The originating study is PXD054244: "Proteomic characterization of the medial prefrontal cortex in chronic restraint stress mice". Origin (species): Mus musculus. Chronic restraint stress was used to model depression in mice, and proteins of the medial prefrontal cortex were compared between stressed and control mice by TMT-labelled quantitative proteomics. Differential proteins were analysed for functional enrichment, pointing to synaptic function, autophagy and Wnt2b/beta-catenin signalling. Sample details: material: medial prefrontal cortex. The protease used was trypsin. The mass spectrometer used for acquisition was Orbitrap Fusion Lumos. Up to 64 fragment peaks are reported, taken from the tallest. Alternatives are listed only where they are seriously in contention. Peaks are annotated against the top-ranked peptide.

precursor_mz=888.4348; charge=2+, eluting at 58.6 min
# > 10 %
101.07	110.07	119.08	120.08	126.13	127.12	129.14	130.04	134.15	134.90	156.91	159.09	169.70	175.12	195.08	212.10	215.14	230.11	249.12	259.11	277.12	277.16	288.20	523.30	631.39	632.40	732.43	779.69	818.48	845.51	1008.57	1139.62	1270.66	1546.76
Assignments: y1 +R (175.12), y2 +L (288.20), y5 +LTE (631.39), y6 +T (732.43), y7 +L (845.51), y8 +Y (1008.57), y9 +M (1139.62), y10 +M (1270.66), y12 +FE (1546.76), b2 +TQ (230.11), b2-H2O (212.10), LT internal (215.14), FE-CO internal (249.12), FE internal (277.12), YL internal (277.16), immonium Q (101.07), immonium F (120.08)
Leading candidate: TQFEMMYLTLTELR
Probability correct: 90%
Formula: C79H126N18O24S2 | Calculated monoisotopic mass: 1774.8634 Da | Error: -4.7 ppm | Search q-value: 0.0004 | Protein match: Huntingtin (Htt, P42859) | Taxon: Mus musculus | Precursor neutral mass: 1774.855 Da